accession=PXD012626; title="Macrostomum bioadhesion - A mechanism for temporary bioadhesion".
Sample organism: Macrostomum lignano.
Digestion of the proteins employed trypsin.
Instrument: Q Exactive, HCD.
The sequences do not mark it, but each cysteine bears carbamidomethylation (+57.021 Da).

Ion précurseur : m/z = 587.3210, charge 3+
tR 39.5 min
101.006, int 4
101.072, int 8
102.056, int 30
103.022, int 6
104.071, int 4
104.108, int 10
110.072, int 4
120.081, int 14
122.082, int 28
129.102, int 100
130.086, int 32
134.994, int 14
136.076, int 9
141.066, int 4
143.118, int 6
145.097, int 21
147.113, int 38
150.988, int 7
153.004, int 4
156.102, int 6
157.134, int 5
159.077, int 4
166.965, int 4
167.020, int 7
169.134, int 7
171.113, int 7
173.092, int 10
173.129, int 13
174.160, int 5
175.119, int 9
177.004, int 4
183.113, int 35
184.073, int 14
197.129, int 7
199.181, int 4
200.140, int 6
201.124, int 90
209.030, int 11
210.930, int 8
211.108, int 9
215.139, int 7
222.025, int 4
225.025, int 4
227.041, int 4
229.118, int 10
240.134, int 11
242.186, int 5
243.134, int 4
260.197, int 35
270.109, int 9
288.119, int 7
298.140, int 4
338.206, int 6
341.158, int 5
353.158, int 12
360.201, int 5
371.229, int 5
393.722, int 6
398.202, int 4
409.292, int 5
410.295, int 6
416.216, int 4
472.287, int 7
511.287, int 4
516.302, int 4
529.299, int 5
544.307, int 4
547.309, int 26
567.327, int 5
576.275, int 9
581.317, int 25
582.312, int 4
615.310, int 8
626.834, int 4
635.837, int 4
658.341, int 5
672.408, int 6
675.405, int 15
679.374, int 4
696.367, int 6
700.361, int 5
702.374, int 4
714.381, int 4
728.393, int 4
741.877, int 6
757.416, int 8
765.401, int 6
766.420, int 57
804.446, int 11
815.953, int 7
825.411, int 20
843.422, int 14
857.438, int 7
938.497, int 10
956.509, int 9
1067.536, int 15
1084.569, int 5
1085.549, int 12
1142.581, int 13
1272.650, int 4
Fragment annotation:
y1 +K 147.113
y2 +L 260.197
y5 +GTE 547.309
y6 +K 675.405
y6++ 338.206
y7 +E 804.446
y13++ 766.420
y13+++ 511.287
y14++ +V 815.953
y14+++ 544.307
b2 +EV 229.118
b6 714.381
b7 +E 843.422
b8 +I 956.509
b9 +E 1085.549
b11++ +KG 635.837
y1-H2O 129.102
y1-NH3 130.086
y2-H2O 242.186
y3-H2O 371.229
y5-H2O 529.299
y7-H2O++ 393.722
y13-H2O++ 757.416
b2-H2O 211.108
b3-H2O 298.140
b5-H2O 567.327
b6-H2O 696.367
b7-H2O 825.411
b8-H2O 938.497
b9-H2O 1067.536
b11-H2O++ 626.834
b13-H2O++ 741.877
a1 102.056
a2 201.124
parent-H2O+++ 581.317
internal GT-H2O 141.066
internal GT 159.077
internal EI-CO 215.139
internal EI 243.134
internal GTE-H2O 270.109
internal GTE 288.119
internal EKGT 416.216
Putative peptide: EVSLREEIEKGTELK (almost certain)
Modified residues: none
Chemical formula: C75H130N20O28
Mass error: +2.7 ppm
Share of listed intensity explained: 60%
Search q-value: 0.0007
Protein: Thymosin beta (BOX15_Mlig016979g1, A0A267DFY6)
Location: 46-60
Species: Macrostomum lignano
Precursor neutral mass: 1758.941 Da
Stretches of unproven order: S3-E6, T12-E13